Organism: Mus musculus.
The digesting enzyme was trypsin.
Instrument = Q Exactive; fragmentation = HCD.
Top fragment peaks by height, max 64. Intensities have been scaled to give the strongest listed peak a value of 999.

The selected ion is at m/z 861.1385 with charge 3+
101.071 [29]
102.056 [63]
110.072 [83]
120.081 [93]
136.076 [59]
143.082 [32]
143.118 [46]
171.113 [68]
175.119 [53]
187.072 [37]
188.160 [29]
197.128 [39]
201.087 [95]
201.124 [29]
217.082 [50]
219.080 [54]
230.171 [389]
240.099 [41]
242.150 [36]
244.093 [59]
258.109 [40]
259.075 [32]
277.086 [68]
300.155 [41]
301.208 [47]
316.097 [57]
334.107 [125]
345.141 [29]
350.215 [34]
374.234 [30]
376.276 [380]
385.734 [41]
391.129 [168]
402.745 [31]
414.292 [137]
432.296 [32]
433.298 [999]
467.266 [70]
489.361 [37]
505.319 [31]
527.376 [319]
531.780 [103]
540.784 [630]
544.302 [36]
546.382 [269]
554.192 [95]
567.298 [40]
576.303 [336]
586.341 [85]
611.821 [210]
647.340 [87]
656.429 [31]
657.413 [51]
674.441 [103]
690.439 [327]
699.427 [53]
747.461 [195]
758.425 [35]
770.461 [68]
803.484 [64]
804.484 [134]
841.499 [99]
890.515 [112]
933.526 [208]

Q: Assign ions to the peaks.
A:
- y1+ +K(tmt), 376.28
- y2+ +G, 433.30
- y3+ +L, 546.38
- y4+ +Q, 674.44
- y5+ +E, 803.48
- y6+ +S, 890.52
- b1+ +(tmt)-A, 301.21
- b2+ +L, 414.29
- b3+ +I, 527.38
- b4+ +Y, 690.44
- b5+ +G, 747.46
- b6+ +G, 804.48
- b7+ +E, 933.53
- y4-H2O+, 656.43
- y4-NH3+, 657.41
- internal AA, 143.08
- internal AV-CO, 143.12
- internal AV, 171.11
- internal GE, 187.07
- internal AE, 201.09
- internal SE, 217.08
- internal M(ox)A, 219.08
- internal EQ-H2O, 240.10
- internal QL, 242.15
- internal GGE, 244.09
- internal EQ, 258.11
- internal EM(ox)-H2O, 259.08
- internal EM(ox), 277.09
- internal VAE, 300.16
- internal GEM(ox)-H2O, 316.10
- internal GEM(ox), 334.11
- internal SEQ, 345.14
- internal GGEM(ox), 391.13
- immonium Q, 101.07
- immonium E, 102.06
- immonium Y, 136.08
- whole tag, 230.17

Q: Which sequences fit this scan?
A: (tmt)-ALIYGGEM(ox)AAAVAEVSEQLGK(tmt) - 99%

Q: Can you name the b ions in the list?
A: b1, b2, b3, b4, b5, b6 and b7.

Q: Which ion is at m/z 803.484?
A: m/z 803.484 is y5+: the last 5 residues (EQLGK), charge 1+.

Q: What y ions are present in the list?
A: y1, y2, y3, y4, y5 and y6.